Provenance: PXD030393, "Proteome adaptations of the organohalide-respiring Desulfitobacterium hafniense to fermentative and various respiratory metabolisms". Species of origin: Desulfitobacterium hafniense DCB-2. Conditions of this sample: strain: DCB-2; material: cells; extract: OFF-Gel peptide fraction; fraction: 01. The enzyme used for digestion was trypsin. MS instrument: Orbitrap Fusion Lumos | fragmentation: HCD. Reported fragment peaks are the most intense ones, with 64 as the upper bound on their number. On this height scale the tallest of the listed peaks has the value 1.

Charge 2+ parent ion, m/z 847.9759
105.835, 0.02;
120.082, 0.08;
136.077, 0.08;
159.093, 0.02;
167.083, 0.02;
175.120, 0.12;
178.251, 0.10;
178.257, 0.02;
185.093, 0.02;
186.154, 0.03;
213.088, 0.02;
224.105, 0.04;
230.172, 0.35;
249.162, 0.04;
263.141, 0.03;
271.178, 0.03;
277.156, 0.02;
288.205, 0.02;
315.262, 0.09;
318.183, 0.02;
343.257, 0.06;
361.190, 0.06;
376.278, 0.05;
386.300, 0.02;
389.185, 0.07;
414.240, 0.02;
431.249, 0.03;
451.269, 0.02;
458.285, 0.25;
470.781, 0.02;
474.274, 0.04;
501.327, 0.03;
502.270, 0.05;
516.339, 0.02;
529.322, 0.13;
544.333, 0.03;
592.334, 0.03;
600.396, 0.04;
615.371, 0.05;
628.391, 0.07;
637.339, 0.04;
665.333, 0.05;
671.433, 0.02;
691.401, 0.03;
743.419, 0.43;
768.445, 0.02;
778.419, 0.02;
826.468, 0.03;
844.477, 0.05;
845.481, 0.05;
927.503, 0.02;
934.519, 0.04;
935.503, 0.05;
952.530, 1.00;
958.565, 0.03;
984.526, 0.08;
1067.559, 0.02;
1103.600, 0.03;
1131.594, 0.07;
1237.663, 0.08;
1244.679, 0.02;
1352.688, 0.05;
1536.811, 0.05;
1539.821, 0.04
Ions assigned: 120.08 (imm(F)), 136.08 (imm(Y)), 167.08 (internal PS-H2O), 175.12 (y1+), 185.09 (internal PS), 213.09 (internal DP), 230.17 (cleaved tag), 249.16 (internal LY-CO), 271.18 (y2-NH3+), 277.16 (internal LY), 288.21 (y2+), 315.26 (a1+), 318.18 (internal GFL), 343.26 (b1+), 389.19 (internal PSGF), 451.27 (y3+), 458.29 (b2+), 501.33 (a3+), 502.27 (internal PSGFL), 529.32 (b3+), 600.40 (a4+), 628.39 (b4+), 665.33 (internal PSGFLY), 743.42 (b5+), 768.45 (y6+), 927.50 (b7+), 934.52 (y8-H2O+), 935.50 (y8-NH3+), 952.53 (y8+), 984.53 (b8+), 1067.56 (y9+), 1103.60 (a9+), 1131.59 (b9+), 1237.66 (y11+), 1244.68 (b10+), 1352.69 (y12+)
What it could be: {"[TMT6plex]-IDAVDPSGFLYIR": "99%"}
PTMs: a TMT 6/10/11-plex tag on the N-terminus
Calculated mass: 1693.9242 Da
Share of listed intensity explained: 79%
Cleavages seen: 11 of 12
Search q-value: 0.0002
Source protein: Methyl-accepting chemotaxis sensory transducer with Cache sensor (Dhaf_0078, B8FY42)
Location: 124-136
Protein's organism: Desulfitobacterium hafniense
Order taken from the database: P6-S7